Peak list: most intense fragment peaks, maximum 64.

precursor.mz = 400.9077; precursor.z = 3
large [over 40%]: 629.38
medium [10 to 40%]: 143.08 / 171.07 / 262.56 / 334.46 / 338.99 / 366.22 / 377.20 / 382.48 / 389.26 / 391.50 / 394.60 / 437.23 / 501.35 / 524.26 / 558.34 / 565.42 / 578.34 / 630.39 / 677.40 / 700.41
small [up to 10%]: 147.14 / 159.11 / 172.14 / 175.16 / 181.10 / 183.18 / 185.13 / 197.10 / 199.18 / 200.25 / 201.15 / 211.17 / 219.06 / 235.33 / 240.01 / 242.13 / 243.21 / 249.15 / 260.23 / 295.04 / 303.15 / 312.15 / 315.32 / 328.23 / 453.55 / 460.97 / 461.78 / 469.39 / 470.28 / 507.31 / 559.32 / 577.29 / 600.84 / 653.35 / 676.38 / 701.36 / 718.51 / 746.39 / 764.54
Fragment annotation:
181.10	y(1) +R(+6)
366.22	y(3) +AN
437.23	y(4) +A
524.26	y(5) +S
262.56	y(5)^2
312.15	y(6)^2 +V
507.31	b(4)
578.34	b(5) +A
677.40	b(6) +V
676.38	y(7)-18
377.20	b(3)-17
746.39	b(7)-18
Ranked matches: {"K(+4)NFIAVSAANR(+6)": 0.99}
Modified residues: a SILAC label on K1 and a heavy SILAC label on R11 | Chemical formula: C46[13C]6H83[2H]4N17O15 | Monoisotopic mass: 1199.7020 Da | Mass error: -0.6 ppm | Precursor neutral mass: 1199.701 Da | Residues whose order the peaks leave open: K1-I4, A9-N10

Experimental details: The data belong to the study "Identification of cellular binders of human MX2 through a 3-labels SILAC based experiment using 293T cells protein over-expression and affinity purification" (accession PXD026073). Sample organism: Homo sapiens. Cleaved with trypsin. MS used: LTQ Orbitrap Velos. Fragment tolerance: 0.5 m/z.